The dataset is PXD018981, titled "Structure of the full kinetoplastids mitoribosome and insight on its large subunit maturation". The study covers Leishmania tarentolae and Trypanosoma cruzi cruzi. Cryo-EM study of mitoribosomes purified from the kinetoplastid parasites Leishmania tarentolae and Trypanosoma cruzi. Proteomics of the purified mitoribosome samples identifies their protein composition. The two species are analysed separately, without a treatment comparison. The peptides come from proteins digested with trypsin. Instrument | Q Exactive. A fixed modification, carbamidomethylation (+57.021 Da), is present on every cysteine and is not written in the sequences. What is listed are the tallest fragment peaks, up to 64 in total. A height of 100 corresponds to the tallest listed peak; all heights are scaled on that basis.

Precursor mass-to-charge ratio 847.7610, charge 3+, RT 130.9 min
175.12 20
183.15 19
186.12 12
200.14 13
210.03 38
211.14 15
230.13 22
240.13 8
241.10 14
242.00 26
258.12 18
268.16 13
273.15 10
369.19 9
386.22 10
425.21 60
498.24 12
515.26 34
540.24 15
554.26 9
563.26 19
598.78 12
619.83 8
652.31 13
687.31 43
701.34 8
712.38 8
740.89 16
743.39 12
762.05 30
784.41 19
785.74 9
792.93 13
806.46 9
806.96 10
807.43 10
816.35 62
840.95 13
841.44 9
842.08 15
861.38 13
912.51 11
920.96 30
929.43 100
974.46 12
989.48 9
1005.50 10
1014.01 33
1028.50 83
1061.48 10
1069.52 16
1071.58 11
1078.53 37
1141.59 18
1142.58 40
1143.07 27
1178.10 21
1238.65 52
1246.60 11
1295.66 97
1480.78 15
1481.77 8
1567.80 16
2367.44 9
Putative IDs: {"WAKEWCLSGKGPIVLEFDSYR": 0.99}
Mods: only the fixed ones | Formula: C118H173N29O32S | Theoretical neutral mass: 2540.2522 Da | Error: +3.5 ppm | Intensity explained: 81% | Bond coverage: 19 of 20 | Order taken from the database: S19-Y20
Marked peaks: 175.12 -> y1; 183.15 -> int(PI-CO); 186.12 -> int(GK); 200.14 -> int(AK); 211.14 -> int(PI); 230.13 -> a2; 258.12 -> b2; 268.16 -> int(GPI); 273.15 -> int(SGK); 369.19 -> b3-NH3; 386.22 -> b3; 425.21 -> y3; 498.24 -> b4-NH3; 515.26 -> b4; 540.24 -> y4; 619.83 -> y10^2; 652.31 -> b11^2; 687.31 -> y5; 701.34 -> b5; 712.38 -> y12^2; 740.89 -> y13^2; 762.05 -> y19^3; 784.41 -> y14^2; 785.74 -> y20^3; 816.35 -> y6; 840.95 -> y15^2; 842.08 -> precursor-NH3^3; 861.38 -> b6; 920.96 -> y16^2; 929.43 -> y7; 974.46 -> b7; 1005.50 -> y17-NH3^2; 1014.01 -> y17^2; 1028.50 -> y8; 1061.48 -> b8; 1069.52 -> y18-H2O^2; 1078.53 -> y18^2; 1141.59 -> y9; 1142.58 -> y19^2; 1178.10 -> y20^2; 1238.65 -> y10; 1246.60 -> b10; 1295.66 -> y11; 1480.78 -> y13; 1567.80 -> y14